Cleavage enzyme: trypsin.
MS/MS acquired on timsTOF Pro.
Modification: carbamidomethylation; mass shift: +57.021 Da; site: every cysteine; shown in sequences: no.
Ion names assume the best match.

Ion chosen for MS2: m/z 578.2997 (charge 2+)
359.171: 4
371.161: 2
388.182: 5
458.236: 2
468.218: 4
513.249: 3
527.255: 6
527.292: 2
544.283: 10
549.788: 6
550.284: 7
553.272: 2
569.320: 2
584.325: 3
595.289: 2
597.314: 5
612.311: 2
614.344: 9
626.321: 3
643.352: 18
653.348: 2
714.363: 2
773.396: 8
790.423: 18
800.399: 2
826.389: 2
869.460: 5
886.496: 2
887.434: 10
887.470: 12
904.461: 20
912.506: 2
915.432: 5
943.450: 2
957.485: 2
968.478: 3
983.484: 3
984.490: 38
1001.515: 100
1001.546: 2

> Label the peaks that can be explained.
y4 388.182; y5 +R 544.283; y6 +V 643.352; y7 +F 790.423; y8 +N 904.461; y9 +P 1001.515; y10 2+ +P 549.788; b5 513.249; b6 +V 612.311; y5-NH3 527.255; y6-NH3 626.321; y7-NH3 773.396; y8-NH3 887.434; y9-NH3 984.490; b6-NH3 595.289; internal PNF 359.171; internal PNFV 458.236; internal PNFVR 614.344; y10 2+ M+1 550.284

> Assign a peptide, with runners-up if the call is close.
#1 GPPNFVRPTGN, almost certain, 99%

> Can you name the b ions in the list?
b5 and b6.

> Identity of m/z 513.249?
m/z: 513.249 | Ion: b5 | Description: the first 5 residues (GPPNF), charge 1+

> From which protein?
Fetuin long form (Q801Z5, Cyprinus carpio), residues 454 to 464; the same sequence is also encoded elsewhere (other genes: 2).